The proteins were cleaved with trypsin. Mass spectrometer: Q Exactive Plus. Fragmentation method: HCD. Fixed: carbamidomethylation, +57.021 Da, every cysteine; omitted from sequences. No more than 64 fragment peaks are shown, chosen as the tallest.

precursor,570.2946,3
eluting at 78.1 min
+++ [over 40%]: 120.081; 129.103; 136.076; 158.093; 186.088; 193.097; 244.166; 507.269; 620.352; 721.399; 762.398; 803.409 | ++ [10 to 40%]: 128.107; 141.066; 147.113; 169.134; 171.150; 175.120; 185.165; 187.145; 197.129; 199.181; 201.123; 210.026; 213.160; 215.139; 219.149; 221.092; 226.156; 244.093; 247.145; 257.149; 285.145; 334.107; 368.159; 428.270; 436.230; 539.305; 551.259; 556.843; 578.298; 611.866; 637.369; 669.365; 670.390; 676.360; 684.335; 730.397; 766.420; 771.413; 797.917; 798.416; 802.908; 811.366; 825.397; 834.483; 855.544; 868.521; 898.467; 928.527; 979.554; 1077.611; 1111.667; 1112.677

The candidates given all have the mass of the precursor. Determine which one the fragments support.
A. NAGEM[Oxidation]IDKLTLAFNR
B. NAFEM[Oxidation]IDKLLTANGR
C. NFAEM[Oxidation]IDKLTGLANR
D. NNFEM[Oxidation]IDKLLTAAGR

A - NAGEM[Oxidation]IDKLTLAFNR. Compare the matched b and y ions: 12 for A, 4 for B, 2 for C and 2 for D.

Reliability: 0.99
Assigned peaks:
* 762.398 = y13²⁺
* 158.093 = a2
* 120.081 = F immonium
* 507.269 = y4
* 186.088 = b2
* 721.399 = y6
* 620.352 = y5
* 436.230 = y3
* 730.397 = y13-CH4SO²⁺
* 798.416 = y14²⁺ 13C
* 175.120 = y1
* 834.483 = y7
* 797.917 = y14²⁺
* 669.365 = y11²⁺
* 1077.611 = y9
* 334.107 = GEM[Oxidation] internal
* 637.369 = y11-CH4SO²⁺
* 539.305 = y9²⁺